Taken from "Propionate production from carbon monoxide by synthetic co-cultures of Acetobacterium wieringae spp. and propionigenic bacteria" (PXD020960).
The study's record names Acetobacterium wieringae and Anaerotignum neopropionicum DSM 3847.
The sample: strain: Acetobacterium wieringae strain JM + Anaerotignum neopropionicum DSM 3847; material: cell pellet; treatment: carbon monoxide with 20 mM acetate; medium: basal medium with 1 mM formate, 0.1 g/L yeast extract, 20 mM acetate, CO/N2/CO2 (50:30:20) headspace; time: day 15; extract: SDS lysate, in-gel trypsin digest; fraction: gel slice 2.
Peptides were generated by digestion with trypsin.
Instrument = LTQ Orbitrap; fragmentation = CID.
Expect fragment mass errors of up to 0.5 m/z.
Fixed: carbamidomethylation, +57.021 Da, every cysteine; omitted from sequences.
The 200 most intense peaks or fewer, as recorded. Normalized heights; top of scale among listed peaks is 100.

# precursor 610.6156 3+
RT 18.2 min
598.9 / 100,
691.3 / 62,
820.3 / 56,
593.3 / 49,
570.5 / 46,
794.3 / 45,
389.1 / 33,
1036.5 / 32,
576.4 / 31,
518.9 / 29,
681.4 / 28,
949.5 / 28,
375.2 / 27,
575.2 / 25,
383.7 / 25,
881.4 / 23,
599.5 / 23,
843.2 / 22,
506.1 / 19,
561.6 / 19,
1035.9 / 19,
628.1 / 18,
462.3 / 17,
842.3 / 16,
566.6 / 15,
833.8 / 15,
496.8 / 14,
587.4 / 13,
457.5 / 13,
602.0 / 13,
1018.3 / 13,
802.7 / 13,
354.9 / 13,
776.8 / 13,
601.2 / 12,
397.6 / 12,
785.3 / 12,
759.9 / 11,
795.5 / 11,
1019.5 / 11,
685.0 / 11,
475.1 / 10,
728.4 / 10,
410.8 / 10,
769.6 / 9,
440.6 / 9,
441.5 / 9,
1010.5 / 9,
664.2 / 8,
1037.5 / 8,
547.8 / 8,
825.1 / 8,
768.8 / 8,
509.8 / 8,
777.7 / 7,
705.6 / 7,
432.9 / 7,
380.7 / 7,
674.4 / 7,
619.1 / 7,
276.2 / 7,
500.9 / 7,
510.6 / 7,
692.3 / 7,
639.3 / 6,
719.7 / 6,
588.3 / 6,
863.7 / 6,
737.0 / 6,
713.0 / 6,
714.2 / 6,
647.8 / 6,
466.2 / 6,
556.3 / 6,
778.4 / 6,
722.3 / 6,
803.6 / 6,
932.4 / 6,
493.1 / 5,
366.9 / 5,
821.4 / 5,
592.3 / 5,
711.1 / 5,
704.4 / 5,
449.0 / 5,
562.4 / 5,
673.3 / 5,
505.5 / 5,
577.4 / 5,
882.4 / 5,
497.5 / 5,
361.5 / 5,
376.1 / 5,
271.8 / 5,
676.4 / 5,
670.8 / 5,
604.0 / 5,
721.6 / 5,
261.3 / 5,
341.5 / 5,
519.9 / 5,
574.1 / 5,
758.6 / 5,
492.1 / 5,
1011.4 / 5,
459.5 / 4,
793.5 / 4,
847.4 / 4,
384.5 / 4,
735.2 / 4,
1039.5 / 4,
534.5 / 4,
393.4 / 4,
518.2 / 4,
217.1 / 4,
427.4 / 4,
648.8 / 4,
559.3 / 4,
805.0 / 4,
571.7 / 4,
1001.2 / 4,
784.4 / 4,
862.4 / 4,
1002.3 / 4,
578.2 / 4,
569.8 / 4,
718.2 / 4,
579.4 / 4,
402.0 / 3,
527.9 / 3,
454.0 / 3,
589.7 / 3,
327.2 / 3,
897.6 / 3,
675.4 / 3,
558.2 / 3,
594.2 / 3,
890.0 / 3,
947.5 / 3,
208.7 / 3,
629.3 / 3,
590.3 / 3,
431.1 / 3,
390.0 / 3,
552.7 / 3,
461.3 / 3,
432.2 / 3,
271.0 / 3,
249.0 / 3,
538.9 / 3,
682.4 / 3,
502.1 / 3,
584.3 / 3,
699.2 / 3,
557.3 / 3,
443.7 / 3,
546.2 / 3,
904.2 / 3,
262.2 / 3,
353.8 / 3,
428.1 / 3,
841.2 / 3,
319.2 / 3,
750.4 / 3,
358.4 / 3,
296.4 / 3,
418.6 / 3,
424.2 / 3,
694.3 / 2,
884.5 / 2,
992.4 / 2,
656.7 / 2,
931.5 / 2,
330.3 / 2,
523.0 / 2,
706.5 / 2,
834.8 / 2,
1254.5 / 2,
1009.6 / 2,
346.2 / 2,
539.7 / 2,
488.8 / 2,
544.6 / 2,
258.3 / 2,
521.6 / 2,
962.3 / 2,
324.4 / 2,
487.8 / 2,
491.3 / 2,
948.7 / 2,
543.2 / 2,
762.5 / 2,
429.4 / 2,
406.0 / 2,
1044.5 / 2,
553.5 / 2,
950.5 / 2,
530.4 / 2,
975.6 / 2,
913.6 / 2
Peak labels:
y_2 261.3
b_2 276.2
y_3 375.2
y_3+i 376.1
y_7(2+) 410.8
y_4 462.3
y_8(2+) 475.1
b_8-H2O(2+) 496.8
b_8(2+) 506.1
y_9(2+) 518.9
b_9(2+) 570.5
y_10(2+) 575.2
y_5 576.4
y_5+i 577.4
b_10(2+) 628.1
b_5 681.4
b_5+i 682.4
b_11(2+) 685.0
y_6 691.3
y_6+i 692.3
b_12(2+) 728.4
b_13(2+) 785.3
b_6 794.3
b_6+i 795.5
y_7 820.3
y_7+i 821.4
b_14(2+) or y_14(2+) 842.3
b_7 881.4
b_7+i 882.4
y_8 949.5
y_8+i 950.5
b_8 1010.5
b_8+i 1011.4
y_9 1036.5
y_9+i 1037.5
Rank 1: FKQNYLSEEDNSNNK
Posterior probability: 0.99
Theoretical neutral mass: 1828.8228 Da; Error: +1.2 ppm; Intensity explained: 38%; Cleavages seen: 10 of 14; Organism: Anaerotignum neopropionicum; Neutral mass: 1828.825 Da; Order taken from the database: F1-K2, Q3-Y5, N14-K15